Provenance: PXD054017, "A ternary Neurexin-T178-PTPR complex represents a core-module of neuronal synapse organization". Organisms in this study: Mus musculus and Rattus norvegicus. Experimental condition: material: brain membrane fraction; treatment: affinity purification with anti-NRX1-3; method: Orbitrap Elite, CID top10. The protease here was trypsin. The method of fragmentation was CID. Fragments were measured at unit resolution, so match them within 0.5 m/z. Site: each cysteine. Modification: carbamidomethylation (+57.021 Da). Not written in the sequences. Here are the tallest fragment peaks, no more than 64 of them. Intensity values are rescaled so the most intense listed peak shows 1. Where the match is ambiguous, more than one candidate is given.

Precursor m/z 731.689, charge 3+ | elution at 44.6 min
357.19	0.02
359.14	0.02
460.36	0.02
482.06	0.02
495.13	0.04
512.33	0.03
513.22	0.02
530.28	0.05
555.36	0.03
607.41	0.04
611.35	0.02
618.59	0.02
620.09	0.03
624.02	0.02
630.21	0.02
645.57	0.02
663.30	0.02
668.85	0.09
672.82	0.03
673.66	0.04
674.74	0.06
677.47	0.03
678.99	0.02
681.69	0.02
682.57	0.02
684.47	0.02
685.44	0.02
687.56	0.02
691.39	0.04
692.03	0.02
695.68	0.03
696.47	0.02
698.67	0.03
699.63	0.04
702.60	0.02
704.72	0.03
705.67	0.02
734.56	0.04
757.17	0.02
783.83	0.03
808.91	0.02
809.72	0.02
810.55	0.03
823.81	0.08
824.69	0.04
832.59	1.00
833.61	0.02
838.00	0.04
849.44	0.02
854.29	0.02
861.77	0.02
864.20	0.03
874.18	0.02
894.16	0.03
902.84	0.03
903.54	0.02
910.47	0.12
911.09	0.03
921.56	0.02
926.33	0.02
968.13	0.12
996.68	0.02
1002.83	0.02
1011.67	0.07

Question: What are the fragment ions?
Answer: 460.36 y(4), 810.55 y(7), 620.09 y(10)(2+), 677.47 y(11)(2+), 734.56 y(12)(2+), 832.59 y(14)(2+), 910.47 y(15)(2+), 968.13 y(16)(2+), 1011.67 y(17)(2+), 530.28 b(5), 357.19 b(4)-NH3, 512.33 b(5)-H2O, 823.81 y(14)-H2O(2+) or y(14)-NH3(2+)

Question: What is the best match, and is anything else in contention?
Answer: GNSDK[+27.9949]PVNDNQWHNVVVSR
Confidence: probable, 85%
Competing matches: none found

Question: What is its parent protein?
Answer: Neurexin-2 (Nrxn2, E9Q7X7, Mus musculus), residues 990 to 1008 (not unique: other genes encoding it, 3).